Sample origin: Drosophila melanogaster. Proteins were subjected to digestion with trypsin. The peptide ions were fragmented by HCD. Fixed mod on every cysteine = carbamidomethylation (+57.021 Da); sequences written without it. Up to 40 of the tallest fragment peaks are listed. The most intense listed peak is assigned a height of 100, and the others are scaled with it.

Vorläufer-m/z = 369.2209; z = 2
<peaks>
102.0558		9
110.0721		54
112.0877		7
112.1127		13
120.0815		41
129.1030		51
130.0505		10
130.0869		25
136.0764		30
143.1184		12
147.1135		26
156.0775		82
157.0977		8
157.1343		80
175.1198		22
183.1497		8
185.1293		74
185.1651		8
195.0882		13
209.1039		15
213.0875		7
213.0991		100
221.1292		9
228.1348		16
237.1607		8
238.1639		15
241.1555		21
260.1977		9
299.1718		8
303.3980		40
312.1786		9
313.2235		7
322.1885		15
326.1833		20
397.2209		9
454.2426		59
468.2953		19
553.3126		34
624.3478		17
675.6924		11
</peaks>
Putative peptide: LAVGAIGH
P(correct): 99%
Modified residues: none
Precursor error: +5.5 ppm
Explained intensity: 61%
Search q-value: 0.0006
Precursor neutral mass: 736.427 Da
Termini: one end was not made by the enzyme
Peak annotations: y1 156.0775 | y2 213.0991 | y3 326.1833 | y4 397.2209 | y5 454.2426 | y6 553.3126 | y7 624.3478 | b2 185.1293 | y2-18 195.0882 | a2 157.1343 | int VG-28 129.1030 | int VG 157.0977 | int AVG 228.1348 | int AVGA 299.1718 | imm. H 110.0721